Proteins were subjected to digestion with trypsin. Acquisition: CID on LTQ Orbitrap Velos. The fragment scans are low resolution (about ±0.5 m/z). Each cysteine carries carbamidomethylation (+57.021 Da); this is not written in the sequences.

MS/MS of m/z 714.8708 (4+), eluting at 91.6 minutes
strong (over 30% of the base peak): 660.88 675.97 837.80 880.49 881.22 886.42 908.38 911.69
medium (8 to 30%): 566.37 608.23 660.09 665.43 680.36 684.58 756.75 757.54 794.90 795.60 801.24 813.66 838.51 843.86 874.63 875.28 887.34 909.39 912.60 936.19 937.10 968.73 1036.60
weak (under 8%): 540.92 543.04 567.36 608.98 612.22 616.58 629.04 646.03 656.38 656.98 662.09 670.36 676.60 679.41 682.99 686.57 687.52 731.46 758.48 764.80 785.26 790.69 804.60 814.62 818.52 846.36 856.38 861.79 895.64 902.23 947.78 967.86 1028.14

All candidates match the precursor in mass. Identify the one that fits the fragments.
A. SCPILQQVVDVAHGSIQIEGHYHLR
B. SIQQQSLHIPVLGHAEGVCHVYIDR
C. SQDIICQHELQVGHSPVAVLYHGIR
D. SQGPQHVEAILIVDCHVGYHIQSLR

B, SIQQQSLHIPVLGHAEGVCHVYIDR.

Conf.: very high, 99%
Ion assignments: {"566.37": "y(4)", "608.23": "y(16)+++", "660.09": "y(11)++", "665.43": "y(5)", "756.75": "y(13)++", "813.66": "y(14)++", "886.42": "y(23)+++", "911.69": "y(16)++", "1036.60": "y(18)++"}